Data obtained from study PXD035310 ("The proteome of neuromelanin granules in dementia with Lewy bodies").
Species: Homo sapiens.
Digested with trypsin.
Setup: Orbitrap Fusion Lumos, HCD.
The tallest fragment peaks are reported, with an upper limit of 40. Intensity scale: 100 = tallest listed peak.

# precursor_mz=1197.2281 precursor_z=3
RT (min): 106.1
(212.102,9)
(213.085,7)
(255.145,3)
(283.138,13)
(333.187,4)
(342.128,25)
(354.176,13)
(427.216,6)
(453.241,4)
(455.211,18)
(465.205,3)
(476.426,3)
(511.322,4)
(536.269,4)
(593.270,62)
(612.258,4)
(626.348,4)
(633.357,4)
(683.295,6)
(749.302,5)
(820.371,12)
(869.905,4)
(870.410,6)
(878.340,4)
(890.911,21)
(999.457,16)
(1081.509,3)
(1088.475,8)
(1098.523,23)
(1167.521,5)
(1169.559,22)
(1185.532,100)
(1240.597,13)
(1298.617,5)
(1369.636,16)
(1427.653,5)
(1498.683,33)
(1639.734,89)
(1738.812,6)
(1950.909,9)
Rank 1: [Carbamidomethyl]-LGLGIDEDEVAAEEPNAAVPDEIPPLEGDEDASR, likely, 65%
Measured neutral mass: 3588.662 Da
Annotated peaks: [(333.187, "y3+"), (749.302, "y7+"), (878.340, "y8+"), (1088.475, "y10+"), (1185.532, "y11+"), (593.270, "y11++"), (1298.617, "y12+"), (1427.653, "y13+"), (1639.734, "y15+"), (820.371, "y15++"), (1738.812, "y16+"), (869.905, "y16++"), (511.322, "b5+"), (626.348, "b6+"), (870.410, "b8+"), (999.457, "b9+"), (1098.523, "b10+"), (1169.559, "b11+"), (1240.597, "b12+"), (1369.636, "b13+"), (1498.683, "b14+"), (1950.909, "b19+"), (1167.521, "y11-H2O+"), (212.102, "int. PN"), (213.085, "int. PD"), (283.138, "int. PNA"), (342.128, "int. PDE"), (354.176, "int. PNAA"), (453.241, "int. PNAAV"), (455.211, "int. PDEI")]